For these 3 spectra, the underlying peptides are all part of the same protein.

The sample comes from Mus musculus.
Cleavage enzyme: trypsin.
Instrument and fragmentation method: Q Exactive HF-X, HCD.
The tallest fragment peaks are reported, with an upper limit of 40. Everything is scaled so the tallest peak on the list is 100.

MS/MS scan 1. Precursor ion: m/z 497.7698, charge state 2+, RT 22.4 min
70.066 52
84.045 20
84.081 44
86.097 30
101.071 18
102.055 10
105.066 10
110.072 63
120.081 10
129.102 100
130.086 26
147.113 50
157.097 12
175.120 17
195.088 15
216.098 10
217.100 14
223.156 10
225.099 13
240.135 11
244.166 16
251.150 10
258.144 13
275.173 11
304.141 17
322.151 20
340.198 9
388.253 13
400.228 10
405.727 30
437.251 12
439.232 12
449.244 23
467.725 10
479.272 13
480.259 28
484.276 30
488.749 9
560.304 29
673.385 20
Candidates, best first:
#1 PSHIGDLQK (very strong, 99%)
Annotation: 129.102 (y1-H2O), 110.072 (Imm-H), 70.066 (Imm-P), 147.113 (y1), 84.081 (Imm-K-NH3), 405.727 (y7++), 86.097 (Imm-L/I), 560.304 (y5), 130.086 (y1-NH3), 449.244 (y8++), 322.151 (b3), 84.045 (Imm-Q-NH3), 673.385 (y6), 101.071 (Imm-Q), 304.141 (b6++), 258.144 (y2-NH3), 225.099 (internal SH), 388.253 (y3), 157.097 (a2), 275.173 (y2), 251.150 (internal HI), 223.156 (internal HI-CO)

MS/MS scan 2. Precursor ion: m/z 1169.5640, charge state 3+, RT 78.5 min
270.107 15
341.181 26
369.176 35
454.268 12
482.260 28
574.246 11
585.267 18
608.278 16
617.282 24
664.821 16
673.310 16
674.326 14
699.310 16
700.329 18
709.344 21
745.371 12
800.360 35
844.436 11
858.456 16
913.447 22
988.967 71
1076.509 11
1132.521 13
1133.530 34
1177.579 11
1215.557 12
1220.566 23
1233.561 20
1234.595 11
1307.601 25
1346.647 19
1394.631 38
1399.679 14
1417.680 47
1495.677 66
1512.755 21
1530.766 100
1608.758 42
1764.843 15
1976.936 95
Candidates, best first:
#1 SGETQAVDKTDTIAIPN(deam)GVITSSSGYITNGYMSK (strong, 95%)
Annotation: 1530.766 (b15), 1976.936 (y19), 988.967 (y19++), 1495.677 (y14), 1417.680 (b14), 1608.758 (y15), 1394.631 (y13), 800.360 (y7), 369.176 (internal PN(deam)GV), 1133.530 (y10), 482.260 (internal PN(deam)GVI), 1307.601 (y12), 617.282 (b12++), 1220.566 (y11), 913.447 (y8), 709.344 (b14++), 1512.755 (b15-H2O), 1233.561 (b12), 1346.647 (b13), 585.267 (y5), 699.310 (y6), 673.310 (b7), 664.821 (b13-H2O++), 608.278 (b12-H2O++), 270.107 (internal PN(deam)G), 1764.843 (y17), 1399.679 (b14-H2O), 1132.521 (b11), 1215.557 (b12-H2O), 574.246 (b6), 1076.509 (y9)

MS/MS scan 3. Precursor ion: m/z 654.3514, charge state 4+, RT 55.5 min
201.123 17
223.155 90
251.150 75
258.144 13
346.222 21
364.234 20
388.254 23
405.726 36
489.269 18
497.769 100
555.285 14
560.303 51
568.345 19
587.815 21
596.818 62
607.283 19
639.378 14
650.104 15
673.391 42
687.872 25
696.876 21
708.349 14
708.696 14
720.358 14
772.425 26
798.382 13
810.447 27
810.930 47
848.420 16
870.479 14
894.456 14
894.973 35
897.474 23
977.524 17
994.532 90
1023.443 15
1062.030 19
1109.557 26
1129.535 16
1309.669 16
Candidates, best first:
#1 HILKPGTTESGALSLDPSHIGDLQK (very strong, 99%)
Annotation: 497.769 (y9++), 994.532 (y9), 223.155 (a2), 251.150 (b2), 596.818 (b12++), 560.303 (y5), 810.930 (b16++), 673.391 (y6), 405.726 (y7++), 810.447 (y7), 1109.557 (y10), 687.872 (b14-H2O++), 388.254 (y3), 897.474 (y8), 587.815 (b12-H2O++), 346.222 (b3-H2O), 696.876 (b14++), 364.234 (b3), 1062.030 (y21++), 607.283 (internal PSHIGD), 489.269 (b9++), 201.123 (internal LS), 1309.669 (y12), 894.456 (b18-NH3++), 555.285 (y10++), 258.144 (y2-NH3)

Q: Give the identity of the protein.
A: FMR1-interacting protein NUFIP2 (Nufip2, Q5F2E7).

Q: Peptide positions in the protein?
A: SGETQAVDKTDTIAIPNGVITSSSGYITNGYMSK (173-206), HILKPGTTESGALSLDPSHIGDLQK (576-600), PSHIGDLQK (592-600).

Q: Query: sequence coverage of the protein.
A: 9% (59 of 692 residues).